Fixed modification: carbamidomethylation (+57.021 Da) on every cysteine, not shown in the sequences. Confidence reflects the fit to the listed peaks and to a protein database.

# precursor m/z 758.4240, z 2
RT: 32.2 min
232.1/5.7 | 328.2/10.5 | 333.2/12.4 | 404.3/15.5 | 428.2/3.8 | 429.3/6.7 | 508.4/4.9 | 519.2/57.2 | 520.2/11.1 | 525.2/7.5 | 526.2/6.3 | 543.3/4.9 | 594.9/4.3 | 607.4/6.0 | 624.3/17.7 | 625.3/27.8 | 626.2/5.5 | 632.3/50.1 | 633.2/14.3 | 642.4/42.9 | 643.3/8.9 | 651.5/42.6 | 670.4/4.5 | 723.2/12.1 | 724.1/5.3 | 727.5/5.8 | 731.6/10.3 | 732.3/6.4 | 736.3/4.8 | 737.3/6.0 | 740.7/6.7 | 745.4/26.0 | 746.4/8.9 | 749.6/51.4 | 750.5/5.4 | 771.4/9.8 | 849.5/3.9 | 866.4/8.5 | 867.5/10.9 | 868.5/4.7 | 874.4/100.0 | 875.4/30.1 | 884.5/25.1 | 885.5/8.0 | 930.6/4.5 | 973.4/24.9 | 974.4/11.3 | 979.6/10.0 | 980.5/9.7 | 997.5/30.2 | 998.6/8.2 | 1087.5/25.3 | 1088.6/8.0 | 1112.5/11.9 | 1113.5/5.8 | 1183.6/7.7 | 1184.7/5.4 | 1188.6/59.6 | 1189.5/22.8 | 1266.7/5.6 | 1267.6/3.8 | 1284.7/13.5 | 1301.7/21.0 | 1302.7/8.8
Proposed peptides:
* TLITNVEIIDATGR (99%)
Error: +2.0 ppm; Bond coverage: 11 of 13; Precursor neutral mass: 1514.833 Da; Stretches of unproven order: T1-L2, G13-R14
Explained peaks: 232.1 (y2), 328.2 (b3), 333.2 (y3), 404.3 (y4), 429.3 (b4), 519.2 (y5), 520.2 (y5 13C), 525.2 (b5-H2O), 543.3 (b5), 594.9 (y11++), 624.3 (b6-H2O), 625.3 (b6-NH3), 626.2 (b6-NH3 13C), 632.3 (y6), 633.2 (y6 13C), 642.4 (b6), 643.3 (b6 13C), 651.5 (y12++), 745.4 (y7), 746.4 (y7 13C), 749.6 (p-H2O++), 771.4 (b7), 866.4 (b8-H2O), 867.5 (b8-NH3), 868.5 (b8-NH3 13C), 874.4 (y8), 875.4 (y8 13C), 884.5 (b8), 885.5 (b8 13C), 973.4 (y9), 974.4 (y9 13C), 979.6 (b9-H2O), 997.5 (b9), 998.6 (b9 13C), 1087.5 (y10), 1088.6 (y10 13C), 1112.5 (b10), 1113.5 (b10 13C), 1183.6 (b11), 1184.7 (b11 13C), 1188.6 (y11), 1189.5 (y11 13C), 1266.7 (b12-H2O), 1284.7 (b12), 1301.7 (y12), 1302.7 (y12 13C)

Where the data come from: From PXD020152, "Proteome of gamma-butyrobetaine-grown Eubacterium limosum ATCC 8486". In terms of species, the sample is from Eubacterium limosum. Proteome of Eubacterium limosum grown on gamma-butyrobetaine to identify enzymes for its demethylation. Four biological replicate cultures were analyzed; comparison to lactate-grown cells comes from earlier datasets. The sample: strain: ATCC 8486; genome: CP019962.1; material: cells; treatment: gamma-butyrobetaine as growth substrate; dose: 50 mM; medium: defined anaerobic low salt medium. Peptides were generated by digestion with trypsin. Instrument used: Orbitrap Fusion. Fragment tolerance: 0.5 m/z.